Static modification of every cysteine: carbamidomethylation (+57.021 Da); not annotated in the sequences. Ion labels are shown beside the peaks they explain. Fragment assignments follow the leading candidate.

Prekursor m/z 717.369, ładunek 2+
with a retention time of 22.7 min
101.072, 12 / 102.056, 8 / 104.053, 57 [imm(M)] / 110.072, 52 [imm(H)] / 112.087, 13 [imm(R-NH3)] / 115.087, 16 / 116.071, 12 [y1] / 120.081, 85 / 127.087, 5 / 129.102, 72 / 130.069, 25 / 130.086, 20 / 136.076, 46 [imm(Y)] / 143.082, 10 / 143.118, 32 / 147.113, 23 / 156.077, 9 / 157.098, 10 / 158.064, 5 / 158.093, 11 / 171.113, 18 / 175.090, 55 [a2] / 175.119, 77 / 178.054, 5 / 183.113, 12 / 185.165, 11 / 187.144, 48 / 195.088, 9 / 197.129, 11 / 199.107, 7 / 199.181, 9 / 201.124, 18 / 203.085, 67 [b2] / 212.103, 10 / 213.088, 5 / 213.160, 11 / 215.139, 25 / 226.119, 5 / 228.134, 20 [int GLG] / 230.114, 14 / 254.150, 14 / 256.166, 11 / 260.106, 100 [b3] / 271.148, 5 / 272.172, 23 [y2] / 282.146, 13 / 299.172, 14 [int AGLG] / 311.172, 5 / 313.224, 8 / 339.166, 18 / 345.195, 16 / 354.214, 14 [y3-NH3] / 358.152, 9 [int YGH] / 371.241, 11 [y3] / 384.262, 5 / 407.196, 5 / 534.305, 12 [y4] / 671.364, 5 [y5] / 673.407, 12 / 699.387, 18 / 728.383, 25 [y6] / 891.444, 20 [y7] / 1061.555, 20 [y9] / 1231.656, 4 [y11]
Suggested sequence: MAGLGLYGHYVRP
Probability: 90%
PTMs: none | Elemental formula: C66H100N18O16S | Calculated monoisotopic mass: 1432.7285 Da | Share of listed intensity explained: 43% | Cleavages seen: 10 of 12 | Observed mass: 1432.723 Da | Stretches of unproven order: M1-A2, G5-L6

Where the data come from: Cleavage enzyme: trypsin. Instrument used: Q Exactive. Fragmentation used: HCD.